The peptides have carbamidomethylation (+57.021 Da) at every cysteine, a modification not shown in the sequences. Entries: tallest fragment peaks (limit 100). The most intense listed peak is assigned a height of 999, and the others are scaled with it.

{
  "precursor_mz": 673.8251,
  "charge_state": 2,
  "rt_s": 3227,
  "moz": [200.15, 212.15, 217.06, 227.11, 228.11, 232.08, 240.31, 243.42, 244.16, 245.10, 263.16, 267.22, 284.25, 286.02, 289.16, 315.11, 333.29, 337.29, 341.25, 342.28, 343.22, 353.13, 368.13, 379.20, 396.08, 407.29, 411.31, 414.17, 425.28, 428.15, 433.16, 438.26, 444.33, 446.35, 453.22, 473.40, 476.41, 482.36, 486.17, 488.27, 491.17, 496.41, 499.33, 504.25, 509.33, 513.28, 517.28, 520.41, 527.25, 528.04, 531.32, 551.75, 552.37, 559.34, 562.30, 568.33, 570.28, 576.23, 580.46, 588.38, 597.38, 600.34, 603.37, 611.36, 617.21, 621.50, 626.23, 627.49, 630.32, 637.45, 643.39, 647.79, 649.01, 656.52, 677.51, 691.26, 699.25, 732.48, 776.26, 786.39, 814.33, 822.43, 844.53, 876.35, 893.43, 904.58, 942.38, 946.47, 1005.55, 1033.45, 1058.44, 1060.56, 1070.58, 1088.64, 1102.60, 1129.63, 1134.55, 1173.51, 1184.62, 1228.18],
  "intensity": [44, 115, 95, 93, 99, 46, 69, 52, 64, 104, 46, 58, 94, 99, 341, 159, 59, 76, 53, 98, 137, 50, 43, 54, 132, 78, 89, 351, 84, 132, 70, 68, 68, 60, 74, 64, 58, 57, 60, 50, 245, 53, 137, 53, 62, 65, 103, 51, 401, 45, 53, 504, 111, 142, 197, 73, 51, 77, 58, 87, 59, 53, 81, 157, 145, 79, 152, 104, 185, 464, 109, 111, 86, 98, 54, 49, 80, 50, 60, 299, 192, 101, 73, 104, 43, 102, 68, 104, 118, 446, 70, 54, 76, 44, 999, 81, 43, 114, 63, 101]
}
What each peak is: 289.16 y2 +NR, 491.17 y4 +SD, 562.30 y5 +A, 732.48 y7 +AV, 876.35 y9 +GS, 1005.55 y10 +E, 1102.60 y11 +P, 551.75 y11++, 245.10 b2 +IM, 342.28 b3 +P, 1058.44 b11, 643.39 y6-H2O, 227.11 b2-H2O, 453.22 b4-H2O, 597.38 b6-H2O
Possible sequences:
1. IMPEGSAVASDNR - 99%
Molecular formula: C54H91N17O21S
Theoretical neutral mass: 1345.6296 Da
Mass error: +4.5 ppm
Cleavages seen: 7 of 12
Observed mass: 1345.636 Da
Stretches of unproven order: I1-M2, G5-S6, A7-V8, S10-D11, N12-R13

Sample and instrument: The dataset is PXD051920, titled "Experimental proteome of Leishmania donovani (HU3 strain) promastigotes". The sample was taken from Leishmania donovani. Deep proteome profiling of Leishmania donovani HU3 promastigotes used for proteogenomic re-annotation of the genome, including new protein-coding genes, N-terminal extensions and post-translational modifications. A single cultured sample was digested by different procedures (S-Trap or in-gel, trypsin or chymotrypsin) and analysed by LC-MS/MS; there are no experimental groups. Mid-log promastigotes lysed in SDS/urea buffer; S-Trap trypsin digestion or short-run SDS-PAGE in-gel digestion with trypsin or chymotrypsin; C18 desalting; nanoLC (180 min gradient, C18) on LTQ-Orbitrap Velos Pro, top-20 DDA with dynamic exclusion. The sample: strain: HU3; material: promastigote cells; time: mid-logarithmic growth phase; medium: RPMI with 10% fetal bovine serum and hemin. The proteins underwent trypsin digestion. Data acquired on LTQ Orbitrap Velos. Fragment m/z values are accurate only to about 0.5.